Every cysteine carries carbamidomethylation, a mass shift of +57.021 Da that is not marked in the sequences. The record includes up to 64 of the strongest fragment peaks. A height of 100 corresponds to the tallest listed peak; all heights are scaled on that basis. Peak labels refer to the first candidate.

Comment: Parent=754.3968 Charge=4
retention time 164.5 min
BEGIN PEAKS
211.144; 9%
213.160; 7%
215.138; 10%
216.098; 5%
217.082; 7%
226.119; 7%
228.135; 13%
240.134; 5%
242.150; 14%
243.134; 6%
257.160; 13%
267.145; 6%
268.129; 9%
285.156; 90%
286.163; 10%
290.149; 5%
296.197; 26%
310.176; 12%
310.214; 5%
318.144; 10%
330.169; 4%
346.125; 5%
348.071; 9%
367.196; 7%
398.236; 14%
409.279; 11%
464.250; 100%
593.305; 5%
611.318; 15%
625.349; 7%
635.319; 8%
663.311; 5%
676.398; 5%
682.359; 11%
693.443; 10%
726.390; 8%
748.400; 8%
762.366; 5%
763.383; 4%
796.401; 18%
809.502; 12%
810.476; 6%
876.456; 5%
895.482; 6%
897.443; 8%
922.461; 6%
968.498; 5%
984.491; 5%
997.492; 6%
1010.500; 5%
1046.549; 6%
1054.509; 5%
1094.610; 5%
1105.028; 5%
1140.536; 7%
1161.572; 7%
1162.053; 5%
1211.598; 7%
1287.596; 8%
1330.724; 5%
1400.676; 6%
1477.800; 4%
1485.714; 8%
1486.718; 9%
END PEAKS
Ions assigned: 310.176 y2, 367.196 y3, 464.250 y4, 611.318 y5, 682.359 y6, 796.401 y7, 897.443 y8, 1140.536 y10, 1287.596 y11, 1400.676 y12, 1054.509 y18^2+, 1105.028 y19^2+, 1161.572 y20^2+, 285.156 b3, 398.236 b4, 1477.800 b14, 267.145 b3-H2O, 268.129 b3-NH3, 676.398 b7-NH3, 257.160 a3, 211.144 int LP, 213.160 int VL, 215.138 int LT, 216.098 int TN, 217.082 int TD, 228.135 int QV, 242.150 int LQ, 296.197 int PVV, 310.214 int LPV, 318.144 int PGY, 409.279 int LPVV
Possible peptides:
* NGLLPVVLTDLQVDHLFNETNAFPGYK 99%
Formula: C139H212N34O41
Theoretical neutral mass: 3013.5549 Da
Error: +1.1 ppm
Protein's organism: Cupriavidus metallidurans
Precursor neutral mass: 3013.558 Da
Order not fixed by the main ion series: N1-L3, P5-V7, D10-D14, N18-E19, Y26-K27

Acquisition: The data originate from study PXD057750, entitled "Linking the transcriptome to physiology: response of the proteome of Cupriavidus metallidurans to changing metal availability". Source species: Cupriavidus metallidurans CH34. Conditions of this sample: medium: Tris-buffered mineral salt medium with sodium gluconate. Digestion of the proteins employed trypsin. Fragmentation by HCD; spectra measured on Orbitrap Exploris 480.